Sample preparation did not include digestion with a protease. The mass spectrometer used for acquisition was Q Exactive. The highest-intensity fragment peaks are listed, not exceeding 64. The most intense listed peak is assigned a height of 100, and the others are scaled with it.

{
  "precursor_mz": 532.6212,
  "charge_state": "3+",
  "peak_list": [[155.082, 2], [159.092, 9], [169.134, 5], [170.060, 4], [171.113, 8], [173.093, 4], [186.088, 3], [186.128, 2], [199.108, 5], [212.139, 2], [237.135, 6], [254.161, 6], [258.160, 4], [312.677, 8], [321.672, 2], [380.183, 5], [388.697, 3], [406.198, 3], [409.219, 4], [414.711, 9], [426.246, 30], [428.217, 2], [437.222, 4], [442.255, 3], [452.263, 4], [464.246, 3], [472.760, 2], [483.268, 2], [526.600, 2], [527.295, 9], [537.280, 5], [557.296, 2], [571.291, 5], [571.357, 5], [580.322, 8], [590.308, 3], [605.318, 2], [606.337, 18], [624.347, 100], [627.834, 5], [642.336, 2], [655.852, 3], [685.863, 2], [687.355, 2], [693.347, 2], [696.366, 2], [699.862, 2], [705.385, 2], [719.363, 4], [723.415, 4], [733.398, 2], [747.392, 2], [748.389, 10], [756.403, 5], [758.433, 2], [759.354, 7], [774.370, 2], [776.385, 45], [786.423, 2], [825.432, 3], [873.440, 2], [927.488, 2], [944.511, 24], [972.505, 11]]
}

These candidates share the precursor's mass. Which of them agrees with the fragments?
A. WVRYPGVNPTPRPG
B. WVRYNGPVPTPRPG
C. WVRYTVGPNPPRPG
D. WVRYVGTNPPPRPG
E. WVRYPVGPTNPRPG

WVRYNGPVPTPRPG, labeled B. b and y ions matched: 10 for A, 16 for B, 7 for C, 7 for D and 6 for E.

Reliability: 99%
Matched peaks: 155.082 -> y2-H2O | 159.092 -> imm(W) | 171.113 -> int PT-CO | 173.093 -> y2 | 199.108 -> int PT | 254.161 -> int PR | 258.160 -> a2 | 312.677 -> y6^2+ | 380.183 -> b6-NH3^2+ | 388.697 -> b6^2+ | 409.219 -> y4-NH3 | 426.246 -> y4 | 428.217 -> b7-H2O^2+ | 437.222 -> b7^2+ | 442.255 -> b3 | 452.263 -> int PTPR | 527.295 -> y5 | 605.318 -> b4 | 606.337 -> y6-H2O | 624.347 -> y6 | 655.852 -> y12^2+ | 705.385 -> y13^2+ | 719.363 -> b5 | 723.415 -> y7 | 748.389 -> a6 | 759.354 -> b6-NH3 | 776.385 -> b6 | 873.440 -> b7 | 944.511 -> a8 | 972.505 -> b8